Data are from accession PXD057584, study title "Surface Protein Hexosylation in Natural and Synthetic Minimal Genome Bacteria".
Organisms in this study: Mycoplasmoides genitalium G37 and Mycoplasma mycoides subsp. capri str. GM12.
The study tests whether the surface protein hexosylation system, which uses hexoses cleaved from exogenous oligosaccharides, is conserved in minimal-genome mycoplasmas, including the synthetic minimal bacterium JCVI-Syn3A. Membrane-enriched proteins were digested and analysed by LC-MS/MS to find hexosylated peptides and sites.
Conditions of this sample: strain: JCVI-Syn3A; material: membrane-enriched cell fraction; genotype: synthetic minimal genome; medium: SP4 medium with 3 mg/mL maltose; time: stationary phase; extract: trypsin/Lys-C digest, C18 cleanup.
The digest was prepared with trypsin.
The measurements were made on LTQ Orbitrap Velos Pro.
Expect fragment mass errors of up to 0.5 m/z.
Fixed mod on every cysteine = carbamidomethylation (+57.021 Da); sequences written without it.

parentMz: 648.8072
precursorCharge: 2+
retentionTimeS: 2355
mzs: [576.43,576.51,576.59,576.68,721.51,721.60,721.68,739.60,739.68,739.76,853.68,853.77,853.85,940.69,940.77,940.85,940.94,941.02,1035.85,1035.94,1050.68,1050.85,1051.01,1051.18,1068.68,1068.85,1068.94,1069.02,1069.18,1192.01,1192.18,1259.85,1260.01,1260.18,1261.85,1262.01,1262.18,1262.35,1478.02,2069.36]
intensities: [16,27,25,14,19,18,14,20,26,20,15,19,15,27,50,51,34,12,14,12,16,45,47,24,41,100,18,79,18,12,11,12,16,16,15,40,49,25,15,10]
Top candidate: DIQSNYSQVDK (90%)
Modified residues: none
Chemical formula: C54H85N15O22
Share of listed intensity explained: 26%
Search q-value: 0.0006
Source protein: Prolipoprotein (TS59_0547, A0AAE2JTH7)
Precursor neutral mass: 1295.600 Da
Termini: one end was not made by the enzyme
Peaks accounted for:
  576.51 y5
  721.51 b6
  739.68 y6
  853.77 y7
  940.85 y8
  1035.85 b9
  1050.68 y9-H2O
  1068.85 y9